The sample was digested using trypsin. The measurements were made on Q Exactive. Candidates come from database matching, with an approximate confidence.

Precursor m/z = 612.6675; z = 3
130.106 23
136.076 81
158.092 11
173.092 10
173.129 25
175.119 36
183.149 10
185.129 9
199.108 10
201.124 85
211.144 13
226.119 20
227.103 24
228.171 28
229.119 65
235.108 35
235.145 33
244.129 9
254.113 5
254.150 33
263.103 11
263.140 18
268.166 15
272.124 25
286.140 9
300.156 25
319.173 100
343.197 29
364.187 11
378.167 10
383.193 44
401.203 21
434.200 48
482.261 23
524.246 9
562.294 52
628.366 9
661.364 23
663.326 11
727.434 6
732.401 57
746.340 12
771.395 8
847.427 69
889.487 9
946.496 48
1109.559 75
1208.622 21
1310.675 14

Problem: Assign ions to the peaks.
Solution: immonium Y (136.076), y1-NH3 (158.092), int AT (173.092), int TV-CO (173.129), y1 (175.119), int LA (185.129), int TV (201.124), b2-NH3 (211.144), b2 (228.171), int DL (229.119), int VY-CO (235.145), int KD (244.129), int VY (263.140), int VDA (286.140), int DLA (300.156), y3 (319.173), b3 (343.197), int TVY (364.187), int YVD (378.167), int DLAT (401.203), y4 (434.200), y5 (562.294), b6 (628.366), y6 (661.364), b7 (727.434), y7 (732.401), y8 (847.427), y9 (946.496), y10 (1109.559), y11 (1208.622)

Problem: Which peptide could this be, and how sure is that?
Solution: VKDLATVYVDAVKDSGR
Posterior probability: 0.99
Alternative assignments: none in contention

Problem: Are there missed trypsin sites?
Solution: No cut occurred after K2 and K13, so the count is 2.